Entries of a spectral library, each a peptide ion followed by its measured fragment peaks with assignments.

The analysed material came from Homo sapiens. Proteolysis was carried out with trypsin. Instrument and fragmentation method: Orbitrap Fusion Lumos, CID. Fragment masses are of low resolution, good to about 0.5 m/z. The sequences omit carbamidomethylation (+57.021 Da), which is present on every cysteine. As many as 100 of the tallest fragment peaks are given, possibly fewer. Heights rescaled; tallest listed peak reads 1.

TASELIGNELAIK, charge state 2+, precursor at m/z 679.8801
331.29 ... 0.058 <y3>
355.17 ... 0.062
371.22 ... 0.039 <b4-H2O>
379.14 ... 0.052
394.25 ... 0.054
412.20 ... 0.047
444.44 ... 0.051 <y4>
452.11 ... 0.059
469.12 ... 0.354
470.18 ... 0.137
484.30 ... 0.047 <b5-H2O>
502.27 ... 0.074 <b5>
503.53 ... 0.044
518.09 ... 0.089
519.13 ... 0.068
527.45 ... 0.042
545.55 ... 0.060
546.52 ... 0.060
547.50 ... 0.040
572.28 ... 0.040
574.48 ... 0.095
575.60 ... 0.072
579.41 ... 0.051
580.46 ... 0.045
585.82 ... 0.045
589.55 ... 0.056
590.65 ... 0.061
591.40 ... 0.052
594.11 ... 0.098 <y11 2+>
594.94 ... 0.058
597.40 ... 0.086 <b6-H2O>
598.32 ... 0.096
600.20 ... 0.056
604.27 ... 0.045
607.40 ... 0.062
612.31 ... 0.046
613.85 ... 0.046
615.38 ... 0.176 <b6>
616.38 ... 0.098
620.24 ... 0.045
621.40 ... 0.042
622.64 ... 0.069
626.46 ... 0.045
627.63 ... 0.042
630.02 ... 0.039
631.21 ... 0.055
633.42 ... 0.060
634.36 ... 0.040
635.30 ... 0.061
636.26 ... 0.084
637.38 ... 0.063
639.51 ... 0.039
640.42 ... 0.049
641.53 ... 0.040
642.42 ... 0.046
643.24 ... 0.059
644.38 ... 0.163 <a7>
645.33 ... 0.136
646.16 ... 0.073
647.06 ... 0.052
648.15 ... 0.067
649.31 ... 0.077
650.17 ... 0.059
651.23 ... 0.115
652.40 ... 0.084
653.57 ... 0.095
654.48 ... 0.053
655.76 ... 0.041
656.86 ... 0.090
657.73 ... 0.046
658.84 ... 0.107
660.09 ... 0.109
661.19 ... 0.076
662.34 ... 1.000
663.22 ... 0.472
664.11 ... 0.156
665.06 ... 0.070
665.79 ... 0.122
666.64 ... 0.087
668.49 ... 0.122
670.07 ... 0.044
671.07 ... 0.572 <precursor-H2O 2+>
672.04 ... 0.369
744.46 ... 0.282 <y7>
745.39 ... 0.097 <y7 iso1>
746.37 ... 0.078
761.22 ... 0.046
791.30 ... 0.040
816.71 ... 0.050
821.71 ... 0.040
857.61 ... 0.118 <y8>
858.58 ... 0.074 <y8 iso1>
877.52 ... 0.041
897.51 ... 0.051 <b9-H2O>
915.55 ... 0.053 <b9>
970.61 ... 0.048 <y9>
1028.52 ... 0.062 <b10>
1099.59 ... 0.076
1212.78 ... 0.079 <b12>
1213.67 ... 0.072 <b12 iso1>
Est. probability: 0.99